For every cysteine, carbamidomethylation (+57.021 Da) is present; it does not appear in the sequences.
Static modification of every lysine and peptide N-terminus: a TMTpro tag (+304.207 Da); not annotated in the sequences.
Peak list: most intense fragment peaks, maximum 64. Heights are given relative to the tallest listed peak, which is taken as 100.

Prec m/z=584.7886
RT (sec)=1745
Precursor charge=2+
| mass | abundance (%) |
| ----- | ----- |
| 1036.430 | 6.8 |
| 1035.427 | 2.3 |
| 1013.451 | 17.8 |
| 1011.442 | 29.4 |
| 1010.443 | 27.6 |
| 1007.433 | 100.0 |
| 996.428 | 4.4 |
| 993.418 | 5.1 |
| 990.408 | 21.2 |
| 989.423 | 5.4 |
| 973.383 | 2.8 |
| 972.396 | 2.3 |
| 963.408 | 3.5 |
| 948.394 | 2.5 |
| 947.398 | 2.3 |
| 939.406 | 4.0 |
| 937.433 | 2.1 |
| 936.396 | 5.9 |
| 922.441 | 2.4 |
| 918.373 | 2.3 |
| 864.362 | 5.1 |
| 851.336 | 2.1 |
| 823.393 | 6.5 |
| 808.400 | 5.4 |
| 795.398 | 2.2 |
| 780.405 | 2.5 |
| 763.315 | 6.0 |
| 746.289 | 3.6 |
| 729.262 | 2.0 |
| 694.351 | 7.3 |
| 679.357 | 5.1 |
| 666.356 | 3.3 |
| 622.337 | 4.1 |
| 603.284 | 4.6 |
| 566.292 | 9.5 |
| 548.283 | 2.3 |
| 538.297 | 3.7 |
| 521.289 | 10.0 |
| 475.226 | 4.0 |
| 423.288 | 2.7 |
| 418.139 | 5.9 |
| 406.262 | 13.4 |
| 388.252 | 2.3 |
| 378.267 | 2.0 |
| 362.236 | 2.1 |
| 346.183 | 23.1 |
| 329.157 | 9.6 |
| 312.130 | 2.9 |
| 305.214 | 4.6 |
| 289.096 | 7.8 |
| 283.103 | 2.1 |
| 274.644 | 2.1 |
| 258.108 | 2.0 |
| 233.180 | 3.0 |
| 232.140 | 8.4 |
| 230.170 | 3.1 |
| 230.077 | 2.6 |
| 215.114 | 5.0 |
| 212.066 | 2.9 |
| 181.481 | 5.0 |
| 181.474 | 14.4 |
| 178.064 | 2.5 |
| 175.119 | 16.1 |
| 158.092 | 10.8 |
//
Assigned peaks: {"175.119": "y1+ +R", "232.140": "y2+ +G", "346.183": "y3+ +N", "475.226": "y4+ +E", "603.284": "y5+ +Q", "763.315": "y6+ +C", "406.262": "b1+ +T", "566.292": "b2+ +C", "694.351": "b3+ +Q", "823.393": "b4+ +E", "937.433": "b5+ +N", "158.092": "y1-NH3+", "215.114": "y2-NH3+", "329.157": "y3-NH3+", "746.289": "y6-NH3+", "548.283": "b2-H2O+", "378.267": "a1+", "538.297": "a2+", "666.356": "a3+", "795.398": "a4+", "418.139": "CQE internal", "305.214": "tag ion"}
Peptide call: TCQENGR
Match confidence: 99%
Modified residues: only the fixed ones | Elemental formula: C39[13C]7H78N14[15N]2O17S | Calculated mass: 1167.5627 Da | Share of listed intensity explained: 31% | Bond coverage: 6 of 6 | Residues the ladder does not order: none

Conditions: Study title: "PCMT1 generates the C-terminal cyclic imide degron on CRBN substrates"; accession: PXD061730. The study covers Homo sapiens and Mus musculus. Recorded for this sample: run type: fraction series; material: hippocampus; tmt channels: wild type and Crbn knockout mice (4 each); fraction: 4. Proteins were cut into peptides with trypsin. Instrument = Orbitrap Eclipse; fragmentation = HCD.